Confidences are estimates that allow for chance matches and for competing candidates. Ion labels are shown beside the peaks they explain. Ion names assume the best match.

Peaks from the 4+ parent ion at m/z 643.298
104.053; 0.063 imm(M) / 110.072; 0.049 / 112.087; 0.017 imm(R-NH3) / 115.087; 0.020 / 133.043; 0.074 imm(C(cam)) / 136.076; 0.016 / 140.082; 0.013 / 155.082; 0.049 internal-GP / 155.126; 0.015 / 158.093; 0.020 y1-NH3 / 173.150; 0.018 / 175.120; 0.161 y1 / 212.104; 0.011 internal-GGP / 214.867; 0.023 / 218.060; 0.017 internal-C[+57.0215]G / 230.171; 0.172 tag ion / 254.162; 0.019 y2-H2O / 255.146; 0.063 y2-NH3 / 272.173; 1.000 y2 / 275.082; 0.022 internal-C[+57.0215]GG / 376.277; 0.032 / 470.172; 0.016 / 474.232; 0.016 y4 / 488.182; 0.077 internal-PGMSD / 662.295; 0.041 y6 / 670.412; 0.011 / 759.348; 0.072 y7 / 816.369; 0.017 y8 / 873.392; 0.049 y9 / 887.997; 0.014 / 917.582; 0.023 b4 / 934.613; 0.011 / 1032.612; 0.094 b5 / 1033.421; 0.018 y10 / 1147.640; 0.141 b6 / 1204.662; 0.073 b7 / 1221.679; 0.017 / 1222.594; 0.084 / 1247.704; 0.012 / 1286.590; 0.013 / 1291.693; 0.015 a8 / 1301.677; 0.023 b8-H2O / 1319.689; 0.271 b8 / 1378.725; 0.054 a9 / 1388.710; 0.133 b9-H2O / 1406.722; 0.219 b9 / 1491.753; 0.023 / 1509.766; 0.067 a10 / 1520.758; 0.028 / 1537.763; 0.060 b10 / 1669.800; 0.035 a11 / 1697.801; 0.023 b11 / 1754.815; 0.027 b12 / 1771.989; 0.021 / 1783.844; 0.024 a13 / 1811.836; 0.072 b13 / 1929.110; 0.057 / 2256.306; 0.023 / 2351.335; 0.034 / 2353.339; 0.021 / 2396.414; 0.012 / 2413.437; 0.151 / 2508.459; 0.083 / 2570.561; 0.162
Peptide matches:
1. DSK[+229.1629]K[+229.1629]DDGDSMC[+57.0215]GGPGMSDPR (confidence 0.99)
Calculated mass: 2569.1613 Da | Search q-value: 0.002 | Measured neutral mass: 2569.163 Da | Stretches of unproven order: D1-K4, G15-M16, S17-D18

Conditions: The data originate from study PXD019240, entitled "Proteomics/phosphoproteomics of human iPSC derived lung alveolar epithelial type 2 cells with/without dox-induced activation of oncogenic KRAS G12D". The sample derives from Homo sapiens. Protease for the digest: trypsin. Spectra from Q Exactive HF-X. Fragment peaks have been charge-reduced to 1+ wherever their charge could be determined.